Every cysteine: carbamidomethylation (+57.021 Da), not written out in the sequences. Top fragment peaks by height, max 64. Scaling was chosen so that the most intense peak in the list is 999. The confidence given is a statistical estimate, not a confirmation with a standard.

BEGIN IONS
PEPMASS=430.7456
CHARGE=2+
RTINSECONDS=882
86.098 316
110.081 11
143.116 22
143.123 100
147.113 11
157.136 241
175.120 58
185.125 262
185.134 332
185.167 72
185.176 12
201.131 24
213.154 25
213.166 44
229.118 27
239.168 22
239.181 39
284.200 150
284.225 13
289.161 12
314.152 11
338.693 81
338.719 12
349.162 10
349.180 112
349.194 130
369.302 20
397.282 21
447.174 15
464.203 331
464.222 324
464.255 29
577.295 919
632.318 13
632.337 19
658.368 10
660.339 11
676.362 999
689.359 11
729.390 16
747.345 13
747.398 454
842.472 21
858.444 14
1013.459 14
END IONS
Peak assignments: y1 +R 175.12, y3 +SS 349.18, y4 +D 464.20, y5 +I 577.30, y6 +V 676.36, y7 +A 747.40, b2 +LA 185.13, b3 +V 284.20, b4 +I 397.28, y7-H2O 729.39, a2 157.14, ID internal 229.12, immonium L/I 86.10
Proposed peptide: LAVIDSSR, probability 99%
Mods: none
Formula: C36H65N11O13
Theoretical neutral mass: 859.4763 Da
Explained intensity: 72%
Backbone bonds with an ion: 6 of 7
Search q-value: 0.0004
Organism: Streptomyces globisporus
Stretches of unproven order: none

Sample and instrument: Source organism: Streptomyces globisporus. The proteins were cleaved with trypsin. The experiment used TripleTOF 5600 as its mass spectrometer.